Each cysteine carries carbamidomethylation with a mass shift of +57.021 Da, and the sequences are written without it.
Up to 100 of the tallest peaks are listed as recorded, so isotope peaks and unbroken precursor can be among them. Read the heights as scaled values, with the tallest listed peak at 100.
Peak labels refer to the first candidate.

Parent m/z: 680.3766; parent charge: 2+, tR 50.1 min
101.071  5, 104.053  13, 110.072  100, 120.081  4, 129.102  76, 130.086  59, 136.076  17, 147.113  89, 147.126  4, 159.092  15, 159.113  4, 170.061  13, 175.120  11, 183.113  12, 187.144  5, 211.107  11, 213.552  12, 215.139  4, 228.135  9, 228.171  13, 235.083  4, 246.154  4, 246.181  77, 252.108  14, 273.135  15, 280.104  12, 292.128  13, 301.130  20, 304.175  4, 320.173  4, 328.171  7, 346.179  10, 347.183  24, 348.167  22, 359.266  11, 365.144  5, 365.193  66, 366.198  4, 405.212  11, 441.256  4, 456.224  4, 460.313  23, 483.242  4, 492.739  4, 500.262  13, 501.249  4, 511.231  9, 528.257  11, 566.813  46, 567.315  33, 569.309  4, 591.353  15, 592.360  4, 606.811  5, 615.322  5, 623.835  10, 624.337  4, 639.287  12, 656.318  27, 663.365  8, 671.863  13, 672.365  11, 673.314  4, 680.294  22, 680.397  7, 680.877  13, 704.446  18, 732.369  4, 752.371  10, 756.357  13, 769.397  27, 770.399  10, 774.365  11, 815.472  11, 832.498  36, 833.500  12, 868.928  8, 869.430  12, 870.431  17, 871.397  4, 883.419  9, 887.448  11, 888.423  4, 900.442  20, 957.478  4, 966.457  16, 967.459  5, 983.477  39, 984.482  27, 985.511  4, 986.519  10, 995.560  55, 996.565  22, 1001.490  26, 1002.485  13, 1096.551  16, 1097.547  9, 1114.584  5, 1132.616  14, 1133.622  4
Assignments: 147.11 = y1 +K, 832.50 = y7, 995.56 = y8 +Y, 1132.62 = y9 +H, 566.81 = y9++, 623.84 = y10++ +N, 228.14 = b2 +LN, 365.19 = b3 +H, 528.26 = b4 +Y, 656.32 = b5 +Q, 129.10 = y1-H2O, 130.09 = y1-NH3, 815.47 = y7-NH3, 615.32 = y10-NH3++, 211.11 = b2-NH3, 347.18 = b3-H2O, 348.17 = b3-NH3, 511.23 = b4-NH3, 639.29 = b5-NH3, 500.26 = a4, 671.86 = precursor-NH3++, 187.14 = internal TI-CO, 215.14 = internal TI, 252.11 = internal NH, 273.14 = internal HY-CO, 292.13 = internal YQ, 301.13 = internal HY, 328.17 = internal MTI-H2O, 346.18 = internal MTI, 101.07 = imm(Q), 104.05 = imm(M), 110.07 = imm(H), 136.08 = imm(Y), 366.20 = b3 iso1, 567.32 = y9++ iso1, 624.34 = y10++ iso1, 672.37 = precursor-NH3++ iso1, 833.50 = y7 iso1, 996.57 = y8 iso1, 1133.62 = y9 iso1
Candidate: LNHYQVMTILK
Match probability: 99%
Runners-up: none close
Formula: C62H102N16O16S
Matched intensity: 57%
Cleavages seen: 6 of 10
Observed mass: 1358.739 Da

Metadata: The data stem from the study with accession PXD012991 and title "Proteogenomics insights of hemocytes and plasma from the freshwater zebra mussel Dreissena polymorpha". Sample source (organism): Dreissena polymorpha. Protease used: trypsin. MS used: Q Exactive.